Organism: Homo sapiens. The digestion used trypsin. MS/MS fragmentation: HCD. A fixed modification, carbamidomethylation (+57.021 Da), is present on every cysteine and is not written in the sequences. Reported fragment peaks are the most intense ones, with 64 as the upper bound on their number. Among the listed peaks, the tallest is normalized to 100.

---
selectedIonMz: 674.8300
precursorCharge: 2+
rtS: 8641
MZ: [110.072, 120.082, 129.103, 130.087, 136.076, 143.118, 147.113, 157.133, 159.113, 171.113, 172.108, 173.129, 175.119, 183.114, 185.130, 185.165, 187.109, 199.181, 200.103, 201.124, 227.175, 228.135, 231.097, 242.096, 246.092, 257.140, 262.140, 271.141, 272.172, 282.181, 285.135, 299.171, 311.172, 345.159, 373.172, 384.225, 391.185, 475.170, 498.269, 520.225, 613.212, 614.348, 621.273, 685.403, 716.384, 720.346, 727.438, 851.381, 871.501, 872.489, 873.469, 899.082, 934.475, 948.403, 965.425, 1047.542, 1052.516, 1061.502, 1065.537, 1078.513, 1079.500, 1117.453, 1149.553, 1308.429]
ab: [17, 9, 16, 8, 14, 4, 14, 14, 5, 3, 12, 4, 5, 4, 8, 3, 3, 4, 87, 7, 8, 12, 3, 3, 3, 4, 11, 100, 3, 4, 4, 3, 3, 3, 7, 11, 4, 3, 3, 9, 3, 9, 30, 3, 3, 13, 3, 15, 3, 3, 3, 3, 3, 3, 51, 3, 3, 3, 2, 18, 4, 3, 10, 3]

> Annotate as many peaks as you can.
147.113 y1 +K; 262.140 y2 +D; 391.185 y3 +E; 520.225 y4 +E; 621.273 y5 +T; 720.346 y6 +V; 851.381 y7 +M; 965.425 y8 +N; 1078.513 y9 +I; 1149.553 y10 +A; 200.103 b2 +(+43.01)-GV; 271.141 b3 +A; 384.225 b4 +I; 498.269 b5 +N; 129.103 y1-H2O; 130.087 y1-NH3; 373.172 y3-H2O; 948.403 y8-NH3; 172.108 a2; 143.118 int(VA-CO); 157.133 int(AI-CO); 171.113 int(VA); 173.129 int(VT-CO); 183.114 int(VT-H2O); 185.130 int(AI); 201.124 int(VT); 228.135 int(IN); 231.097 int(TE); 246.092 int(NM); 299.171 int(AIN); 345.159 int(NMV); 475.170 int(TEED)

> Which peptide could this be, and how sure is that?
1) (+43.01)-GVAINMVTEEDK [probable]

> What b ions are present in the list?
b2, b3, b4 and b5.